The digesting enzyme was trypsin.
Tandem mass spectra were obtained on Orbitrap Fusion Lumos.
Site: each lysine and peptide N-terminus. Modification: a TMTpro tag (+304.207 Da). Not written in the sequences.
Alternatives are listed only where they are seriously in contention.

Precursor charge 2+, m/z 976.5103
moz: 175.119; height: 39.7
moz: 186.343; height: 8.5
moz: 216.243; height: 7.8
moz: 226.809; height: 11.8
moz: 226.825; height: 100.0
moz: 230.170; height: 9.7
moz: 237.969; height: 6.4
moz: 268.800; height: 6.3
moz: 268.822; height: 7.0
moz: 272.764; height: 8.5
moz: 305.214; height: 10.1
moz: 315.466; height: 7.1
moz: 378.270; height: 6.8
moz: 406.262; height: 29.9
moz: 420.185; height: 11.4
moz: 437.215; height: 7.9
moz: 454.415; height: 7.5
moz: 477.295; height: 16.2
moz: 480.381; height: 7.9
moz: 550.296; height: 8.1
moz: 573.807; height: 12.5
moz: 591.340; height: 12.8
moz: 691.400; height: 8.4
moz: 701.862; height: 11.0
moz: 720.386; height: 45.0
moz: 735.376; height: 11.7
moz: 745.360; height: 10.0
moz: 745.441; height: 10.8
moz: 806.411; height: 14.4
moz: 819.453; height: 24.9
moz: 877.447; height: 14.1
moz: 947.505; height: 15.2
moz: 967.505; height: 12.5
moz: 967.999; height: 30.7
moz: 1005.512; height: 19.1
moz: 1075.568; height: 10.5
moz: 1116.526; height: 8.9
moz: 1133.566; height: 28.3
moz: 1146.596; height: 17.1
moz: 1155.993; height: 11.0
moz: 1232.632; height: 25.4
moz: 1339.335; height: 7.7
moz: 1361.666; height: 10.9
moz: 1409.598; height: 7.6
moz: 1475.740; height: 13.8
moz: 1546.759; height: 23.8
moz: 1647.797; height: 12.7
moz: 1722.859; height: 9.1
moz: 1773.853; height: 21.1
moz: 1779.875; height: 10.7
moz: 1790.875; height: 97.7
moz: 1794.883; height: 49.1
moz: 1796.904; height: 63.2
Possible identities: {"TANEVQQAANAIFDR": 0.99}
Modifications: only the fixed ones; Share of listed intensity explained: 47%; Cleavages seen: 12 of 14; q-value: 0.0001; Order not fixed by the main ion series: N10-A11, F13-D14
Marked peaks: 175.12 -> y1, 305.21 -> cleaved tag, 378.27 -> a1, 406.26 -> b1, 420.19 -> y3-NH3, 437.22 -> y3, 477.30 -> b2, 550.30 -> y4, 591.34 -> b3, 720.39 -> b4, 735.38 -> y6, 806.41 -> y7, 819.45 -> b5, 877.45 -> y8, 947.51 -> b6, 967.51 -> p-H2O 2+, 968.00 -> p-NH3 2+, 1005.51 -> y9, 1075.57 -> b7, 1116.53 -> y10-NH3, 1133.57 -> y10, 1146.60 -> b8, 1232.63 -> y11, 1361.67 -> y12, 1475.74 -> y13, 1546.76 -> y14